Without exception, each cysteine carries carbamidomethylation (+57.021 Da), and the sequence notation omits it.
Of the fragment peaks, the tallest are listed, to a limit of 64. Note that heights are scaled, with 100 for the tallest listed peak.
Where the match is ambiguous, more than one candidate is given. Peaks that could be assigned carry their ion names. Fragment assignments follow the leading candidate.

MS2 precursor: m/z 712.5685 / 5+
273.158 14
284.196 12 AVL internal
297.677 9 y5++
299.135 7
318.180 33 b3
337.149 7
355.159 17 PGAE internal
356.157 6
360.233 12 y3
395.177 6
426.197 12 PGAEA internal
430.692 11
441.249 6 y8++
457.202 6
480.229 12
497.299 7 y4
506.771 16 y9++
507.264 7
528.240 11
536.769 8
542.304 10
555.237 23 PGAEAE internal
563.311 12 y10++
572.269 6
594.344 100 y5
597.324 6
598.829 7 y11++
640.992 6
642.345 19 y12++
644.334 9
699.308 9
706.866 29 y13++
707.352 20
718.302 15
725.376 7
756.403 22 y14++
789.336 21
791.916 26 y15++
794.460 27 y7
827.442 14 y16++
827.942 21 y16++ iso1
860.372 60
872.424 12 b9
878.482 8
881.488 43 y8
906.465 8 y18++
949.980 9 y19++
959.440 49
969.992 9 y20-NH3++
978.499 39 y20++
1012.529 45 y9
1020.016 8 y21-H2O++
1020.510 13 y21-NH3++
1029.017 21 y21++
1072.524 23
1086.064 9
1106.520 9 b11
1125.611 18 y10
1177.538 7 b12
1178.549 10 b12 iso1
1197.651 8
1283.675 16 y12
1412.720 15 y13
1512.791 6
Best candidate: AFVPGAEAEYAAVLITGSGTAAVESALMSSIPHGKR [confident, 99%]
Chemical formula: C157H252N42O50S; Bonds covered: 21 of 35; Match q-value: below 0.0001; Organism: Nitrospira moscoviensis; Order not shown by the fragments: A1-V3, P4-E9, Y10-A11, V13-I15, G19-T20, S30-I31, G34-R36

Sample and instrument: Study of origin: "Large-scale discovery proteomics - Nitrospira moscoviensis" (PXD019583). The sample was obtained from Nitrospira moscoviensis. Conditions of this sample: run type: fraction series; strain: M-1; genome: NZ_CP011801.1; material: cells; medium: NOB mineral salts medium with nitrite; setting: membrane bioreactor, steady state; extract: soluble protein fraction, high pH reversed-phase fractionated; fraction: high pH fraction 8. The digest was prepared with trypsin. What were the spectra measured on? Q Exactive.